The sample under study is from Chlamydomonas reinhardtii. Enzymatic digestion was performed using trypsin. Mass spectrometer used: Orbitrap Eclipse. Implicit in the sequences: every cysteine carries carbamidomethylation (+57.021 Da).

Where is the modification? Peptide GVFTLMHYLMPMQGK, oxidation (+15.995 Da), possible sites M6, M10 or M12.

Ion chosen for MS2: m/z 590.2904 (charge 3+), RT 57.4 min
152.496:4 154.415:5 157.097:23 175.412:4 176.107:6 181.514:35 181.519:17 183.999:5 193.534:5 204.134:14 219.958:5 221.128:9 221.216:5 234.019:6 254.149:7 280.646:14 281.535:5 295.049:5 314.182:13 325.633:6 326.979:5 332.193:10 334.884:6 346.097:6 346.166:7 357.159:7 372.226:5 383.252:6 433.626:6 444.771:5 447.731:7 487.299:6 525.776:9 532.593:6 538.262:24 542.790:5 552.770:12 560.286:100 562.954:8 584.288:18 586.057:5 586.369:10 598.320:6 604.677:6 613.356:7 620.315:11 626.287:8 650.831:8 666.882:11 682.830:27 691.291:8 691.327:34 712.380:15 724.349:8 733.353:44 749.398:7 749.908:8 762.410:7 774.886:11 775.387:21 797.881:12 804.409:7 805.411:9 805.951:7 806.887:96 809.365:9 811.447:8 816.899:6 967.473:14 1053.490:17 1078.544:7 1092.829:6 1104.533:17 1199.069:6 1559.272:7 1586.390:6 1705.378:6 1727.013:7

The evidence from y6 at 691.327, y8 at 967.473 and y9 at 1104.533 fits M6 and not M10. The site that agrees with y5 at 560.286, y6 at 691.327 and y9 at 1104.533 is M6 and not M12. site: M6 | peptide: GVFTLM[+15.9949]HYLMPMQGK.

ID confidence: 99%
Peak labels:
- y2, 204.134
- y3, 332.193
- y5, 560.286
- y5++, 280.646
- y6, 691.327
- y6++, 346.166
- y7, 804.409
- y8, 967.473
- y9, 1104.533
- y9++, 552.770
- y10++, 626.287
- y11++, 682.830
- y12++, 733.353
- y13++, 806.887
- y13+++, 538.262
- b2, 157.097
- b9, 1078.544
- y3-H2O, 314.182
- y11-CH4SO++, 650.831
- y12-H2O++, 724.349
- y13-CH4SO++, 774.886
- y13-H2O++, 797.881
- parent-H2O+++, 584.288
- int PMQ, 357.159
- y13-CH4SO++ M+1, 775.387